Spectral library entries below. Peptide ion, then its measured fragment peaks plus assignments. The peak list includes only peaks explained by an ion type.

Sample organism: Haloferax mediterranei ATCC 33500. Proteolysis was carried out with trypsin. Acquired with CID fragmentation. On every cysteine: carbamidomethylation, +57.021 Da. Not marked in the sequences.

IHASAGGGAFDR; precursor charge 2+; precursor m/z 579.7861
110.072 Th / 0.18 [Imm-H]
175.118 Th / 0.07 [y1]
223.151 Th / 0.30 [a2]
251.149 Th / 0.84 [b2]
367.171 Th / 0.07 [y8-NH3²⁺]
391.207 Th / 0.04 [b4-H2O]
409.214 Th / 0.07 [b4]
420.181 Th / 0.07 [y3-NH3]
480.256 Th / 0.23 [b5]
514.246 Th / 0.11 [y11-H2O²⁺]
523.242 Th / 0.82 [y11²⁺]
537.280 Th / 0.06 [b6]
548.237 Th / 0.06 [y5-NH3]
571.280 Th / 0.10 [prec-NH3²⁺]
679.318 Th / 0.14 [y7]
722.348 Th / 0.06 [b9]
837.387 Th / 0.24 [y9]
908.416 Th / 1.00 [y10]
Estimated confidence: firm

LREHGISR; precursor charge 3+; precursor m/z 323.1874
86.096 Th / 0.86 [Imm-L/I]
102.054 Th / 0.18 [Imm-E]
110.069 Th / 0.75 [Imm-H]
158.094 Th / 0.36 [y1-NH3]
175.118 Th / 0.47 [y1]
253.166 Th / 0.10 [b2-NH3]
262.150 Th / 1.00 [y2]
268.647 Th / 0.59 [b4²⁺]
285.164 Th / 0.72 [y5²⁺]
297.161 Th / 0.25 [b5²⁺]
371.241 Th / 0.04 [a3]
375.232 Th / 0.50 [y3]
399.237 Th / 0.20 [b3]
427.732 Th / 0.15 [y7²⁺]
432.252 Th / 0.86 [y4]
536.287 Th / 0.31 [b4]
Estimated confidence: firm

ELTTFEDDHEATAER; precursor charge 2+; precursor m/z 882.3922
175.122 Th / 0.16 [y1]
286.148 Th / 0.17 [y2-H2O]
344.186 Th / 0.09 [b3]
427.224 Th / 0.09 [b4-H2O]
476.237 Th / 0.11 [y4]
547.280 Th / 0.33 [y5]
574.289 Th / 0.30 [b5-H2O]
586.748 Th / 0.45 [y10²⁺]
592.300 Th / 0.17 [b5]
660.268 Th / 0.44 [y11²⁺]
703.336 Th / 0.08 [b6-H2O]
721.336 Th / 0.25 [b6]
752.322 Th / 0.08 [y13-H2O²⁺]
761.328 Th / 0.21 [y13²⁺]
813.394 Th / 0.16 [y7]
817.877 Th / 0.17 [y14²⁺]
873.384 Th / 1.00 [prec-H2O²⁺]
1026.409 Th / 0.08 [y9-NH3]
1043.453 Th / 0.19 [y9]
1172.465 Th / 0.38 [y10]
1288.530 Th / 0.22 [b11]
1319.538 Th / 0.24 [y11]
1420.574 Th / 0.25 [y12]
Estimated confidence: firm

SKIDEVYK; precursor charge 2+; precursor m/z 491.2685
72.080 Th / 0.17 [Imm-V]
84.043 Th / 0.38 [Imm-E-H2O]
84.080 Th / 0.60 [Imm-K-NH3]
86.096 Th / 0.78 [Imm-L/I]
136.076 Th / 0.41 [Imm-Y]
147.113 Th / 0.85 [y1]
198.125 Th / 0.22 [b2-H2O]
216.134 Th / 0.52 [b2]
310.175 Th / 0.83 [y2]
329.214 Th / 0.88 [b3]
447.755 Th / 0.35 [y7²⁺]
538.289 Th / 0.48 [y4]
653.316 Th / 0.18 [y5]
766.398 Th / 1.00 [y6]
835.406 Th / 0.16 [b7]
Estimated confidence: firm